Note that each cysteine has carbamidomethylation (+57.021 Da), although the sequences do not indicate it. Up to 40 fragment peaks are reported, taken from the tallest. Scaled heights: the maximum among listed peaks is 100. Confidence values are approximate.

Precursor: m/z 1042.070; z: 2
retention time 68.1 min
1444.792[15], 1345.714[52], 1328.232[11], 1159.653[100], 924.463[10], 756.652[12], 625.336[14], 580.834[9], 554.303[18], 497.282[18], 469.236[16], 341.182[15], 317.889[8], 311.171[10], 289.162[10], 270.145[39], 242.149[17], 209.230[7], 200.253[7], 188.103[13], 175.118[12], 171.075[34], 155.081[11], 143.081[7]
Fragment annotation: {"internal P[Oxidation]G-28": 143.081, "internal PG": 155.081, "internal P[Oxidation]G": 171.075, "y1": 175.118, "internal GIA": 242.149, "internal P[Oxidation]GV": 270.145, "b4": 341.182, "internal P[Oxidation]GVAGA": 469.236, "y5": 497.282, "y6": 554.303, "y7": 625.336, "y13": 1159.653, "b16": 1345.714, "y16": 1444.792}
Likeliest peptide: GLP[Oxidation]GVAGAVGEPGPLGIAGPPGAR
Reliability: 35%

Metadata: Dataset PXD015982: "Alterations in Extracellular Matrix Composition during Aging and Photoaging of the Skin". Sample from Homo sapiens. Experimental condition: material: skin, forearm (sun-exposed); extract: insoluble ECM fraction (CNBr digest). Enzyme used for proteolysis: trypsin. Acquisition details: instrument LTQ Orbitrap Velos, fragmentation HCD.